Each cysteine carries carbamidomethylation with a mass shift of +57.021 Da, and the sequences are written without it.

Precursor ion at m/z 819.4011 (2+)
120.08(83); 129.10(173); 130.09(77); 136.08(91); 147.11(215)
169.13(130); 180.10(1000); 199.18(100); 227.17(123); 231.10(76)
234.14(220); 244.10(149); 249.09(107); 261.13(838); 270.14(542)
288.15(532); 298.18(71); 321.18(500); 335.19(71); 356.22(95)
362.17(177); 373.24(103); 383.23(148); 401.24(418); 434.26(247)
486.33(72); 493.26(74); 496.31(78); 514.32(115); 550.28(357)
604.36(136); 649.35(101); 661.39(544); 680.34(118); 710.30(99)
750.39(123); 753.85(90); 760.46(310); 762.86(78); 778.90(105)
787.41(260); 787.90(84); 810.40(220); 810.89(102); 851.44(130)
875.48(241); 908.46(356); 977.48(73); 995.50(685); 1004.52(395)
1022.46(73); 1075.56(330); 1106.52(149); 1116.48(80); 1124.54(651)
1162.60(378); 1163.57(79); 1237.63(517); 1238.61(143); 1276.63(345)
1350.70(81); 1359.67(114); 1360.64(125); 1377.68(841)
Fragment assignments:
y1 +K 147.11
y2 +S 234.14
y3 +S 321.18
y4 +I 434.26
y6 +GL 604.36
y7 +G 661.39
y8 +V 760.46
y9 +D 875.48
y10 +E 1004.52
y11 +A 1075.56
y12 +S 1162.60
y13 +N 1276.63
y14 +T 1377.68
y15²⁺ +M[Oxidation] 762.86
b2 +IM[Oxidation] 261.13
b3 +T 362.17
y1-H2O 129.10
y1-NH3 130.09
y14-H2O 1359.67
y14-NH3 1360.64
y14-H2O²⁺ 680.34
y15-H2O²⁺ 753.85
b3-CH4SO 298.18
precursor-H2O²⁺ 810.40
precursor-NH3²⁺ 810.89
LI-CO internal 199.18
LI internal 227.17
M[Oxidation]T internal 249.09
Putative peptide: IM[Oxidation]TNSAEDVGGLISSK
Match confidence: 90%
Formula: C67H116N18O27S
Calculated mass: 1636.7978 Da
Precursor mass error: -6.2 ppm
Cleavages seen: 14 of 15
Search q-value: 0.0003
Order taken from the database: G11-L12
Looks chimeric with: SSLLLESGTTVGSATSK, charge 2, m/z 819.43; its peaks: b3 288.15, y3 335.19, b4 401.24, y5 493.26, b5 514.32, y6 550.28, y7 649.35, y8 750.39, y9 851.44, y10 908.46, y11 995.50, y12 1124.54, y13 1237.63, y14 1350.70

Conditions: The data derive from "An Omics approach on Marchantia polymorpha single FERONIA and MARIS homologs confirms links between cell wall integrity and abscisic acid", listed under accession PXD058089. The sample analysed here came from Marchantia polymorpha. Sample details: run type: fraction series; material: thallus with rhizoids; pooled conditions: Tak-1, Tak-2, Mpfer-1, Mpmri-1; extract: strong cation exchange fractionation; fraction: SCX fraction 5. Proteolytic enzyme: trypsin. Instrument: Q Exactive Plus, HCD.